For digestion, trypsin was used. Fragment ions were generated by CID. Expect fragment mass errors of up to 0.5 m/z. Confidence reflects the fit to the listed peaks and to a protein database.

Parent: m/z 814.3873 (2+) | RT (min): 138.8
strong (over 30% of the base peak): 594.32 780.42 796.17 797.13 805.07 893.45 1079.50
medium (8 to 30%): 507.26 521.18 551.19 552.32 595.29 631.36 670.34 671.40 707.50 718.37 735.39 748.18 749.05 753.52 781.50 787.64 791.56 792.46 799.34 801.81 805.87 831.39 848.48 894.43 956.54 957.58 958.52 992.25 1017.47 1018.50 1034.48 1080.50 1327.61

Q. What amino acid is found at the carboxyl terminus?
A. Arginine (R).

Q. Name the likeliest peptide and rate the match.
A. VDNGYWIWSFQGR
Probability: 0.99
Other contenders: none found

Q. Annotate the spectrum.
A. y4 at 507.26; a5 at 521.18; y5 at 594.32; y5 13C at 595.29; y11 2+ at 707.50; b6-NH3 at 718.37; b6 at 735.39; y6 at 780.42; y6 13C at 781.50; parent-H2O 2+ at 805.07; b7-NH3 at 831.39; b7 at 848.48; y7 at 893.45; y7 13C at 894.43; b8-NH3 at 1017.47; b8-NH3 13C at 1018.50; b8 at 1034.48; y8 at 1079.50; y8 13C at 1080.50

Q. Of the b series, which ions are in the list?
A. b6, b7 and b8.

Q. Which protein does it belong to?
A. Eukaryotic translation initiation factor 3 subunit B (CGI_10021675, K1R9T2), residues 568 to 580; it is shared, with other genes numbering 3.

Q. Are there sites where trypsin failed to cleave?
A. Missed sites: 0.

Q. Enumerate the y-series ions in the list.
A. y4, y5, y6, y7, y8 and y11.